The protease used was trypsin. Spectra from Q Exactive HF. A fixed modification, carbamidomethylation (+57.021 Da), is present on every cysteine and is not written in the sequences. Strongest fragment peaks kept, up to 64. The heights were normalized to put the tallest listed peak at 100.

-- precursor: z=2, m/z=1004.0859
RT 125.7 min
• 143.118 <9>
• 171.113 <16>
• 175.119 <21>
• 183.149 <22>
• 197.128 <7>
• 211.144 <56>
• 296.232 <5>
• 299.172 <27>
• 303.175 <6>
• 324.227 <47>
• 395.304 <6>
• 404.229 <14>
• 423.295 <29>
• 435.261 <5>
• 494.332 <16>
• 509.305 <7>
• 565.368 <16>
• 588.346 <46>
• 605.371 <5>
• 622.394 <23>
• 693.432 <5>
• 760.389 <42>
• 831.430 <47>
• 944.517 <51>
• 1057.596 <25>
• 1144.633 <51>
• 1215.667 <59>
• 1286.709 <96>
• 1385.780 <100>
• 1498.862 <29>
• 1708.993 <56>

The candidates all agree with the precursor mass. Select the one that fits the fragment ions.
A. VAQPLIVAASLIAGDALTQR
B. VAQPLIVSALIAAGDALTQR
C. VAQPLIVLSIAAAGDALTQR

Answer: A
b and y ions matched: 18 for A, 14 for B and 14 for C.

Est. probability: 0.99
Fragment matches:
143.12  a2
171.11  b2
175.12  y1
183.15  internal-PL-CO
211.14  internal-PL
299.17  b3
303.18  y2
324.23  internal-PLI
404.23  y3
423.30  internal-PLIV
494.33  internal-PLIVA
509.31  b5
565.37  internal-PLIVAA
588.35  y5
605.37  b6-NH3
622.39  b6
760.39  y7
831.43  y8
944.52  y9
1057.60  y10
1144.63  y11
1215.67  y12
1286.71  y13
1385.78  y14
1498.86  y15
1708.99  y17